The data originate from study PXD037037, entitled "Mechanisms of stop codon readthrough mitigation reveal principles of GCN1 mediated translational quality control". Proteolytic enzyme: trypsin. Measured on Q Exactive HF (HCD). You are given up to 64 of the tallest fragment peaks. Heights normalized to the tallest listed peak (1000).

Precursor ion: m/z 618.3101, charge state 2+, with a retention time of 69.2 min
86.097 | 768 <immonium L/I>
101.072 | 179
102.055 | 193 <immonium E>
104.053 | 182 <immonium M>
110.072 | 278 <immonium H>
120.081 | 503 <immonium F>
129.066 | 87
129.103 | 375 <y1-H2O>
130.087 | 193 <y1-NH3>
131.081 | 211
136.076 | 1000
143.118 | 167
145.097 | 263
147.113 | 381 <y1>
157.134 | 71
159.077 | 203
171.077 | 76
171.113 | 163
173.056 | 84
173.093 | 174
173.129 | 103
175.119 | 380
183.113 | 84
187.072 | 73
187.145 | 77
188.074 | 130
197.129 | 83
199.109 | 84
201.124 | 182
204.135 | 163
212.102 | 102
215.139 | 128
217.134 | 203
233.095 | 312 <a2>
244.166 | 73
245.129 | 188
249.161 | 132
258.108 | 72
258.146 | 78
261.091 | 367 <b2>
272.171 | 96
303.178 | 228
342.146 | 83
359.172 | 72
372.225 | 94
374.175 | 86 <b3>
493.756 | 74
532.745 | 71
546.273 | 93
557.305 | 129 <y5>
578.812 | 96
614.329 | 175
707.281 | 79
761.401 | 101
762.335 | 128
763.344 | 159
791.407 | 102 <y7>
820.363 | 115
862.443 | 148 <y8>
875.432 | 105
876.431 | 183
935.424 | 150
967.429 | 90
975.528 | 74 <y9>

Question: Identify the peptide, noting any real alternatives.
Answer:
1. MELASFHSVSK | 99%

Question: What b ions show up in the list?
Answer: b2 and b3.

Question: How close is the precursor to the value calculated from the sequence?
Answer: The calculated m/z is 618.3081, so the error is +3.3 ppm.

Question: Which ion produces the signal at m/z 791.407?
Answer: The peak at m/z 791.407 is the ion y7, which here means the last 7 residues (SFHSVSK), charge 1+.